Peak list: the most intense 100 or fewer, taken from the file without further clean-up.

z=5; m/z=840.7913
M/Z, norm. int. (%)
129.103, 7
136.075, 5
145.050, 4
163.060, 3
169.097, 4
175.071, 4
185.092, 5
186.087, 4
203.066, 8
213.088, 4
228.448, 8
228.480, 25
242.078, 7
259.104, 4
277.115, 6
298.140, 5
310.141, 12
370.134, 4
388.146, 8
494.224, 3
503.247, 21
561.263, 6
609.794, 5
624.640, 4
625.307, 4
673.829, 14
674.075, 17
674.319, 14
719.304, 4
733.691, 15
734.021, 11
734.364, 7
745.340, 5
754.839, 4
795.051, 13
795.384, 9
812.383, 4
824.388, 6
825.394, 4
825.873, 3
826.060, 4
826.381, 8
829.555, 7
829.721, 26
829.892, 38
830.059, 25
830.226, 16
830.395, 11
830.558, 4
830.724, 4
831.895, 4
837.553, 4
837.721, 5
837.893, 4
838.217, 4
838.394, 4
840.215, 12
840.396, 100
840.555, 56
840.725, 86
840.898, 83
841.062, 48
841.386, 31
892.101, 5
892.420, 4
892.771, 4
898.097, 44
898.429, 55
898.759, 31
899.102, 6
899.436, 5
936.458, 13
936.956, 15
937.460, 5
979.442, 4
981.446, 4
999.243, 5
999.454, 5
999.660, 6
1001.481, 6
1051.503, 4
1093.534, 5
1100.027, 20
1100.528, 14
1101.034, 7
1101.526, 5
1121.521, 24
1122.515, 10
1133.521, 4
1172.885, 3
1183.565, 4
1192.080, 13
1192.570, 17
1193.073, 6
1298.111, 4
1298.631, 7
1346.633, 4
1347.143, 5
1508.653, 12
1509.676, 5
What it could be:
1. DSGQPAEPDRTPDAAPPDPSPTEPQEYRVPEKPNEEEK (90%)
Calculated mass: 4198.9203 Da
Mass error: -0.0 ppm
Matched intensity: 30%
Cleavages seen: 10 of 37
Taxon: Homo sapiens
Observed mass: 4198.920 Da
Fragment ions: 898.429 [y23+++ isotope] | 898.097 [y23+++] | 898.759 [y23+++ 2nd isotope] | 1100.027 [y18++] | 733.691 [y18+++] | 936.956 [y15++ isotope] | 1100.528 [y18++ isotope] | 936.458 [y15++] | 1192.080 [y20++] | 795.051 [y20+++] | 310.141 [internal-PPD] | 1508.653 [b15] | 734.021 [y18+++ isotope] | 795.384 [y20+++ isotope] | 203.066 [b2] | 388.146 [b4] | 242.078 [b3-H2O] | 1101.034 [y18++ 2nd isotope] | 129.103 [y1-H2O] | 1347.143 [y23++ isotope] | 937.460 [y15++ 2nd isotope] | 1101.526 [y18++ 3rd isotope] | 298.140 [internal-PAE] | 745.340 [y6] | 136.075 [Imm-Y] | 624.640 [y15+++] | 1183.565 [y20-NH3++] | 1051.503 [y17++] | 719.304 [b14++] | 754.839 [b15++] | 1298.111 [y22++] | 1346.633 [y23++] | 175.071 [a2] | 370.134 [b4-H2O] | 494.224 [internal-PPDPS]

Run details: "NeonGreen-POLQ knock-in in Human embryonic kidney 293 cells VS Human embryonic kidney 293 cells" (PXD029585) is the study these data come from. Sample from Homo sapiens. Recorded for this sample: strain: HEK-293T; material: nuclear extract; extract: mNeonGreen-Trap immunoprecipitation. Protease for the digest: trypsin. Acquisition: HCD on Orbitrap Exploris 480.